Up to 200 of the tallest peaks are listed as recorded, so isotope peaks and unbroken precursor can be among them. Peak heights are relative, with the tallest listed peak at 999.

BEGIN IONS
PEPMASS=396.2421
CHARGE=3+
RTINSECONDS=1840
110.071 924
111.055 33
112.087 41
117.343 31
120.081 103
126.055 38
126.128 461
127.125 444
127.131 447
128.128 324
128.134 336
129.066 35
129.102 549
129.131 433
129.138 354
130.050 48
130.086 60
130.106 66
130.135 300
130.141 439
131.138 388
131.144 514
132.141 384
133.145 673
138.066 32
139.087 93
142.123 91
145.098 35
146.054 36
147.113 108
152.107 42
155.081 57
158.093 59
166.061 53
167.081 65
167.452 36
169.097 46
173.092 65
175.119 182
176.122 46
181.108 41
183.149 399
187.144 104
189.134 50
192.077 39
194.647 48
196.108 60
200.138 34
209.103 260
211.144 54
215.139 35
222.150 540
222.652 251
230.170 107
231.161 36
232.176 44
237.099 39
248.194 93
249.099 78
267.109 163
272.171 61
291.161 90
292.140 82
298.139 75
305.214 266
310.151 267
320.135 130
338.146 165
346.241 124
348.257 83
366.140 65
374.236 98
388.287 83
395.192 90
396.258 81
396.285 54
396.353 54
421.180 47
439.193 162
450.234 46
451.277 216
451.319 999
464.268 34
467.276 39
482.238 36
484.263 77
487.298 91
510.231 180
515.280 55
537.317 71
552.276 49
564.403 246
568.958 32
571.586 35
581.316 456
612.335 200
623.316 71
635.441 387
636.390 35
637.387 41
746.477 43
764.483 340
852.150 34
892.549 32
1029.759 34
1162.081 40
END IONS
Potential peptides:
- ITAHEALK[TMTpro] | almost certain
Error: +0.2 ppm; Share of listed intensity explained: 60%; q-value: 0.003; Taxon: Rattus norvegicus
Marked peaks: y1 (451.319), y2 (564.403), y3 (635.441), y4 (764.483), y5^2 (451.277), y7^2 (537.317), b2 (215.139), b5 (552.276), b6 (623.316), y4-H2O (746.477), y4-NH3^2 (374.236), a2 (187.144), internal TAH-H2O (292.140), internal TAH (310.151), internal AHE-H2O (320.135), internal AHE (338.146), internal TAHE (439.193), Imm-H (110.071), tag ion (305.214), reporter (126.128), reporter (127.125), reporter (127.131), reporter (128.128), reporter (128.134), reporter (129.131), reporter (129.138), reporter (130.135), reporter (130.141), reporter (131.138), reporter (131.144), reporter (132.141), reporter (133.145)

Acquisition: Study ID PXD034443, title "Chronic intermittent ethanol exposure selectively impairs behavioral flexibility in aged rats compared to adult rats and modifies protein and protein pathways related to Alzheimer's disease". Sampled organism(s): Rattus norvegicus. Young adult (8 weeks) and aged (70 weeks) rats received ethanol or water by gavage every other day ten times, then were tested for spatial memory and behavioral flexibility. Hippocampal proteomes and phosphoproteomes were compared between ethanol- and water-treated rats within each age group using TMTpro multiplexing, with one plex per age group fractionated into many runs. The sample: material: hippocampus; time: young adult (8 weeks old at start); extract: phosphopeptide enrichment; tmt mix: ethanol gavage and water gavage rats; fraction: 3. Digestion protease: trypsin. The experiment used Q Exactive HF as its mass spectrometer.